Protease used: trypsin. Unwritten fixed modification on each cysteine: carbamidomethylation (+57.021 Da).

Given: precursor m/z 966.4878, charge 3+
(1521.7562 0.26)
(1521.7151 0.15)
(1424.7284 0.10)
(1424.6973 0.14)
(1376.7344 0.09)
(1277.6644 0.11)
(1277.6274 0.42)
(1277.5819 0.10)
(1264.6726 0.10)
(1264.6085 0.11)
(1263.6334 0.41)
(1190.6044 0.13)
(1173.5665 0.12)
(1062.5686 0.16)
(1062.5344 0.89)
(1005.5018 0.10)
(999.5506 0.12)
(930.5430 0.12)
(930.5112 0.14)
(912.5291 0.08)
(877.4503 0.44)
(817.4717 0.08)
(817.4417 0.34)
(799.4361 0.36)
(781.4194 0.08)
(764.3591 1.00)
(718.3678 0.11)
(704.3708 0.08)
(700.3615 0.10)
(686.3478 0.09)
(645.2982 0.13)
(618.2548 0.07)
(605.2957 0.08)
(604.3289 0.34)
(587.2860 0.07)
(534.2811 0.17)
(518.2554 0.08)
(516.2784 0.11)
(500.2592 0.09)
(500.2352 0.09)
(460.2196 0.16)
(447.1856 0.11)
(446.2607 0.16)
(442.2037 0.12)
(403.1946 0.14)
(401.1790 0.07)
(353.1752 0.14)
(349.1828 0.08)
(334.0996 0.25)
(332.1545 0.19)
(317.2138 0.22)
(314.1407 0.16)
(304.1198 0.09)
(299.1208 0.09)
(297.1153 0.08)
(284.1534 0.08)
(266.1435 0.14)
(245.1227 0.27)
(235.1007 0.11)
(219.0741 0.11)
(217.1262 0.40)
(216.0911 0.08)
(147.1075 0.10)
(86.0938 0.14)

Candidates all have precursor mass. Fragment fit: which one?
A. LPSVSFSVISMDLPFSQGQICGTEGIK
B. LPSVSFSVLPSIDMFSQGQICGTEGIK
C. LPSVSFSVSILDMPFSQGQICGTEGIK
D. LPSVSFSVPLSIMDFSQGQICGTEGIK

It is A, LPSVSFSVISMDLPFSQGQICGTEGIK.

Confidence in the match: confident, 99%
Peak labels:
- y3, 317.2138
- y4, 446.2607
- y6, 604.3289
- y7, 764.3591
- y8, 877.4503
- y9, 1005.5018
- y10, 1062.5344
- y11, 1190.6044
- y12, 1277.6274
- y13, 1424.6973
- y14, 1521.7562
- b7, 718.3678
- b8, 817.4417
- b9, 930.5430
- b12, 1263.6334
- b13, 1376.7344
- y11-NH3, 1173.5665
- y11-NH3²⁺, 587.2860
- b7-H2O, 700.3615
- b8-H2O, 799.4361
- b9-H2O, 912.5291
- b10-H2O, 999.5506
- int. SQGQ, 401.1790
- int. PFSQ, 460.2196
- int. PSVSFS, 605.2957
- int. PFSQGQ, 645.2982
- immonium L/I, 86.0938